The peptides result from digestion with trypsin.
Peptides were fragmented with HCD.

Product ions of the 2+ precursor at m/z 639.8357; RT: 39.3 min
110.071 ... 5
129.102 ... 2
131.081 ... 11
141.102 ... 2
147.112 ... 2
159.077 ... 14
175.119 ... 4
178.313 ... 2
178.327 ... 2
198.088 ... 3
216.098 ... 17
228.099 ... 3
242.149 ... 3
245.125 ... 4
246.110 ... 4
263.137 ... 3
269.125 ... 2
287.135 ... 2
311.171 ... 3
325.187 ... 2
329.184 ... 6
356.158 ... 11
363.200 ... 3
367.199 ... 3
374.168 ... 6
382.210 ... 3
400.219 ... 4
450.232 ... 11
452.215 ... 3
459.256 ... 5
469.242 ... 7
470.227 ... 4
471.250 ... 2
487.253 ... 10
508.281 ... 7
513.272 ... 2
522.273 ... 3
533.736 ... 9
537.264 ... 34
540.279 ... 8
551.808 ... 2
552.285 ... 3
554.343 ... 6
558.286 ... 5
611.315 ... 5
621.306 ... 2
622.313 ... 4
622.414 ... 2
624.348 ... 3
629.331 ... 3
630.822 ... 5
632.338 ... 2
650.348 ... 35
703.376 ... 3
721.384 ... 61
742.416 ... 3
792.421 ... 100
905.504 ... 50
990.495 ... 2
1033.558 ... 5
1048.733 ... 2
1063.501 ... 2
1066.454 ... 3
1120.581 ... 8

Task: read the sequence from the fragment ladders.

Neutral precursor mass: 1277.657 Da, from m/z 639.8357 at charge 2+.

y ladder from the C-terminus, baseline water + proton = 19.018:
y1 175.119: +156.101 = R
y3 363.200: +188.081 = possibly G + M, or S + T (order not shown)
y4 450.232: +87.032 = S
y5 537.264: +87.032 = S
y6 650.348: +113.084 = L/I
y7 721.384: +71.036 = A
y8 792.421: +71.037 = A
y9 905.504: +113.083 = L/I
y10 1033.558: +128.054 = Q
Step from the last y ion to MH+: 245.11 = a gap (residues unknown)

b ions: N-terminus first, starting mass one proton (1.007):
b2 159.077: +158.070 = possibly A + S, or G + T (order not shown)
b3 246.110: +87.033 = S
b4 374.168: +128.058 = Q
b5 487.253: +113.085 = L/I
b6 558.286: +71.033 = A
b7 629.331: +71.045 = A
b8 742.416: +113.085 = L/I

Combined: [158.070]SQLAALSS[188.081]R. These steps give only the mass of each gap. L is written for L/I.

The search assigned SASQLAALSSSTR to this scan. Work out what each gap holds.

SA weighs 158.069, for the gap of 158.070.
ST weighs 188.080, for the gap of 188.081.
The peptide's calculated mass is 1277.658 Da.

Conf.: confident, 99%
Peak annotations: 131.081 a2+; 159.077 b2+; 175.119 y1+; 198.088 int SQ-H2O; 216.098 int SQ; 228.099 b3-H2O+; 242.149 int QL; 246.110 b3+; 269.125 int ASQ-H2O; 287.135 int ASQ; 311.171 int SQL-H2O; 329.184 int SQL; 356.158 b4-H2O+; 363.200 y3+; 374.168 b4+; 400.219 int ASQL; 450.232 y4+; 459.256 a5+; 469.242 b5-H2O+; 470.227 b5-NH3+; 487.253 b5+; 508.281 y10-H2O++; 537.264 y5+; 540.279 b6-H2O+; 552.285 y11-NH3++; 558.286 b6+; 611.315 b7-H2O+; 629.331 b7+; 630.822 parent-H2O++; 632.338 y6-H2O+; 650.348 y6+; 703.376 y7-H2O+; 721.384 y7+; 742.416 b8+; 792.421 y8+; 905.504 y9+; 1033.558 y10+